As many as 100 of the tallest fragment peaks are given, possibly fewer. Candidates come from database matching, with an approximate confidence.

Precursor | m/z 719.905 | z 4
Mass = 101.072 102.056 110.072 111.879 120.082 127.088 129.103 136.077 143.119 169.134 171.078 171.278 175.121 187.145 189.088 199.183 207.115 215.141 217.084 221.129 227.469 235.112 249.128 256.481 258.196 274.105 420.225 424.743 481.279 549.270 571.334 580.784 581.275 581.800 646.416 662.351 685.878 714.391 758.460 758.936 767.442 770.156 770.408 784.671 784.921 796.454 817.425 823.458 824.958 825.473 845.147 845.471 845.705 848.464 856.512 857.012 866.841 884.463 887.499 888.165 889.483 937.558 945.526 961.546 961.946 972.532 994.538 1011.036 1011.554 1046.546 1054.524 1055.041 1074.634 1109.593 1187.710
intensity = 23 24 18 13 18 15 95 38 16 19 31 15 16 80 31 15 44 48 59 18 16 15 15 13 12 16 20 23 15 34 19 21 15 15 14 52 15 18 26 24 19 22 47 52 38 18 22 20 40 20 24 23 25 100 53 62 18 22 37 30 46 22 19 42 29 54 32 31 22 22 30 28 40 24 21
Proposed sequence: TDGAM(+15.99)AEFVKVPVTNLLLLPDKVSFR
Reliability: 90%
Modified residues: oxidation on M5
Monoisotopic mass: 2875.5518 Da
Matched intensity: 27%
Cleavages seen: 10 of 25
From protein: Alcohol dehydrogenase GroES-like domain protein (DEACI_1496, A0A8S0VWG3)
Position in protein: 112-137
Observed mass: 2875.591 Da
Peak assignments:
102.056	imm. E
120.082	imm. F
175.121	y1
189.088	a2
217.084	b2
274.105	b3
481.279	y8 2+
571.334	y15 3+
758.460	y13 2+
823.458	b23 3+
848.464	y7
856.512	y15 2+
857.012	y15 2+ iso1
887.499	y24 3+
961.546	y8
1074.634	y9
1187.710	y10

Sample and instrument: This one is from Acididesulfobacillus acetoxydans. Conditions of this sample: strain: DSM 29876; material: cells; medium: anoxic basal medium with glycerol and yeast extract; time: mid-exponential phase; treatment: nitrate as electron acceptor (20 mM nitrate). Proteins were cut into peptides with trypsin. Instrument = Orbitrap Exploris 480; fragmentation = HCD.